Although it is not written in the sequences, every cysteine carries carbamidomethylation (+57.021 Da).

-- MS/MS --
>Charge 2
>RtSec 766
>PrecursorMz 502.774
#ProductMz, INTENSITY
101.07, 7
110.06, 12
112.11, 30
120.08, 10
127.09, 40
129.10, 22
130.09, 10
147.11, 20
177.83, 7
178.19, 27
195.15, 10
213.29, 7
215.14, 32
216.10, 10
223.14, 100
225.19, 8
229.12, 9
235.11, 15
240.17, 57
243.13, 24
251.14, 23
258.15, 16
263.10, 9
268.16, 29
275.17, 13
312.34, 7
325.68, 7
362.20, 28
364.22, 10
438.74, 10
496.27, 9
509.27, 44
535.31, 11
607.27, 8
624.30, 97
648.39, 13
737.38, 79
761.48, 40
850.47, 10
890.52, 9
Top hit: GLPIDNFTK
Estimated confidence: 90%
Chemical formula: C46H73N11O14 | Matched intensity: 42% | Bond coverage: 4 of 8 | Neutral mass: 1003.533 Da
What each peak is: [(120.08, "immonium F"), (129.10, "y(1)-18"), (130.09, "y(1)-17"), (147.11, "y(1)"), (240.17, "a(3)"), (268.16, "b(3)"), (496.27, "b(5)"), (509.27, "y(4)"), (607.27, "y(5)-17"), (624.30, "y(5)"), (737.38, "y(6)")]

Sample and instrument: Enzymatic digestion was performed using trypsin. Note that the instrument was Orbitrap Fusion Lumos.